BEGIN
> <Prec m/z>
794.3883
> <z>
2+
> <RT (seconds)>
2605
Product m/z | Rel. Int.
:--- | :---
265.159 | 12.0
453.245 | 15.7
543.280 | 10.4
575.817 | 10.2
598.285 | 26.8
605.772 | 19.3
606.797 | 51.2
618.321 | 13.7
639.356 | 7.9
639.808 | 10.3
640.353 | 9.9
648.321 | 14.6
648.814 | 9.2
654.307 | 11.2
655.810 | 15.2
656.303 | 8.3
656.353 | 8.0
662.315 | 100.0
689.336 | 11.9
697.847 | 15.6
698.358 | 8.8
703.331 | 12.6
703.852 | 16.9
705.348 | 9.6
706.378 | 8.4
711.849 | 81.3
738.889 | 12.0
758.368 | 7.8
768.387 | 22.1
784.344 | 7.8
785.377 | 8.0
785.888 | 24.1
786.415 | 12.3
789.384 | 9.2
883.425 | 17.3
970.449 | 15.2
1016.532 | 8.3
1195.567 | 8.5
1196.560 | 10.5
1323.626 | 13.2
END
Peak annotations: {"y2 +VF": 265.16, "y5 +PQQ": 618.32, "y6 +S": 705.35, "b5": 639.36, "b6 +E": 768.39, "b7 +D": 883.43, "b8 +S": 970.45, "b10 +PQ": 1195.57, "b10++": 598.29, "b11 +Q": 1323.63, "b11++": 662.32, "b12++ +V": 711.85, "b12-NH3++": 703.33, "precursor-H2O++": 785.38, "precursor-NH3++": 785.89, "int(PQQV)": 453.25, "b10 13C": 1196.56}
Candidates:
1) IKAYYEDSPQQVF - confident
Modifications: none; Chemical formula: C74H106N16O23; Calculated mass: 1586.7617 Da; Share of listed intensity explained: 57%; Bonds covered: 7 of 12; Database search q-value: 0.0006; Species: Bos taurus; Residues the ladder does not order: I1-Y5, P9-Q10

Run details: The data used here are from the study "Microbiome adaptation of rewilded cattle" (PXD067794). The sample under study is from Bos taurus. Sample conditions: material: feces; setting: rewilded free-ranging herd, forest and coastal foraging; extract: microbial cell protein, in-gel tryptic digest. The peptides come from proteins digested with trypsin. The instrument was timsTOF Pro.